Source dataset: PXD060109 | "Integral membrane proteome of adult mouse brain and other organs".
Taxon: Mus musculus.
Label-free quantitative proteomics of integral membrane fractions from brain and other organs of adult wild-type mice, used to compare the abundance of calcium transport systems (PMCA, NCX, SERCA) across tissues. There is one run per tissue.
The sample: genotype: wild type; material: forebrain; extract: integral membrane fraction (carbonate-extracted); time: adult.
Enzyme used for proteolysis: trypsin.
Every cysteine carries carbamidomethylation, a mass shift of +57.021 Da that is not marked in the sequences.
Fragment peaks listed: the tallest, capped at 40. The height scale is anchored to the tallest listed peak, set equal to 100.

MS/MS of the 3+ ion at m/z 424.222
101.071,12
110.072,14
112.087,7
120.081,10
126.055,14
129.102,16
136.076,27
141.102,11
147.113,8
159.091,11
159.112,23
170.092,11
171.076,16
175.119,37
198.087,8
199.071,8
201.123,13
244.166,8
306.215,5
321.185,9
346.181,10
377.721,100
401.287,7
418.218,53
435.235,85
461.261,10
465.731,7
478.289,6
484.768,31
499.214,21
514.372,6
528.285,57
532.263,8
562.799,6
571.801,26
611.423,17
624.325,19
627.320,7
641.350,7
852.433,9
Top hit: QSSVDIYFRR
Reliability: 0.99
Modifications: none | Share of listed intensity explained: 71% | Bond coverage: 8 of 9 | From protein: Glutamate receptor ionotropic, NMDA 1 (Grin1, P35438) | Location: 686-695 | Organism: Mus musculus | Measured neutral mass: 1269.644 Da | Residues whose order the peaks leave open: F8-R9
Matched peaks: 101.071 (a1), 112.087 (immonium R-17), 120.081 (immonium F), 136.076 (immonium Y), 175.119 (y1), 198.087 (b2-18), 199.071 (b2-17), 377.721 (y5^2+), 418.218 (parent-18^3+), 435.235 (y6^2+), 461.261 (y3-17), 478.289 (y3), 484.768 (y7^2+), 499.214 (b5-18), 528.285 (y8^2+), 562.799 (y9-18^2+), 571.801 (y9^2+), 624.325 (y4-17), 641.350 (y4), 852.433 (y6-17)